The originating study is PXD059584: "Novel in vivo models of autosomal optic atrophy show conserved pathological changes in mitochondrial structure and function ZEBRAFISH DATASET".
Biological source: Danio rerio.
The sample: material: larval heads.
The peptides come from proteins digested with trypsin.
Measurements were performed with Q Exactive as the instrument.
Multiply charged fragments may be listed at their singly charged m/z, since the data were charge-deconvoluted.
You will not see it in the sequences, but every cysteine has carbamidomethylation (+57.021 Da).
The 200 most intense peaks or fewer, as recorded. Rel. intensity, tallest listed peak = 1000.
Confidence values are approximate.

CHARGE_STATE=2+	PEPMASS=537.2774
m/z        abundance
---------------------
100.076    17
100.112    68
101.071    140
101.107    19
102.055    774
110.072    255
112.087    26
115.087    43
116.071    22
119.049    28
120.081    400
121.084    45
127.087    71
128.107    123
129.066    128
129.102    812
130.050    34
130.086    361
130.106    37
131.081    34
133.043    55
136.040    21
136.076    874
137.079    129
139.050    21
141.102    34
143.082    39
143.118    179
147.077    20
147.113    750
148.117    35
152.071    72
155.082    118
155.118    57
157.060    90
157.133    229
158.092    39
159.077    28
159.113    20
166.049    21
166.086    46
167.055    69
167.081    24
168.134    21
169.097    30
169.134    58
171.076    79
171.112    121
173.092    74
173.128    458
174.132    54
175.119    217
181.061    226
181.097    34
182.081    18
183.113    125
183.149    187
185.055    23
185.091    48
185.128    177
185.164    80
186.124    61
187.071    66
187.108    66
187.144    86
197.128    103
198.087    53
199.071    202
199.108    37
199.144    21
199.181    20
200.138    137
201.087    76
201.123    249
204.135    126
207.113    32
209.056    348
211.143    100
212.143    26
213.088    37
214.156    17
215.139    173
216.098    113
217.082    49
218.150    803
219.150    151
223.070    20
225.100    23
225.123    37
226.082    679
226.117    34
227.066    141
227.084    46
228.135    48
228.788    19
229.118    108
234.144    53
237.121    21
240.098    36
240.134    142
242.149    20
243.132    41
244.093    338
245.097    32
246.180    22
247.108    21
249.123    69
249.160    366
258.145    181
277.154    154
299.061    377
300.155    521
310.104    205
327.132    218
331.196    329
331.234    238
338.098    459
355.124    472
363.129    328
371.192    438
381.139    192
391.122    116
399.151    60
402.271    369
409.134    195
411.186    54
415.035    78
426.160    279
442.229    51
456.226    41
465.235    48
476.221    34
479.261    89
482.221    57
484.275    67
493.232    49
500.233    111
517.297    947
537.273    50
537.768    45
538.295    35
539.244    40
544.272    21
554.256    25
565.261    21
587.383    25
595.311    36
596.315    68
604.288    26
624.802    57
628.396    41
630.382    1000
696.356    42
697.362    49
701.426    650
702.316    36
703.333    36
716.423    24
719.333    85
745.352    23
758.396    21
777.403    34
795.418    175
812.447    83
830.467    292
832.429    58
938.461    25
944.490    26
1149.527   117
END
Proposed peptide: ENEALDAIAK
P(correct): 0.99
Mods: none; Formula: C45H76N12O18; Monoisotopic mass: 1072.5401 Da; Mass error: +0.2 ppm; Explained intensity: 42%; Organism: Danio rerio; Precursor neutral mass: 1072.540 Da
Ion assignments: y6 at 630.38; y5 at 517.30; y1-H2O at 129.10; y2 at 218.15; a1 at 102.06; y1 at 147.11; b2-H2O at 226.08; internal ALD at 300.16; b3-H2O at 355.12; internal ALDA at 371.19; y4 at 402.27; y1-NH3 at 130.09; b2 at 244.09; y8 at 830.47; b4-H2O at 426.16; y2-NH3 at 201.12; y3 at 331.23; b2-NH3 at 227.07; y2-H2O at 200.14; a2 at 216.10; y8-H2O at 812.45; p 2+ at 537.27; b2-H2O 13C at 227.08; b5-H2O at 539.24; y1-H2O 13C at 130.11; y1 13C at 148.12; b2 13C at 245.10; imm. K at 101.11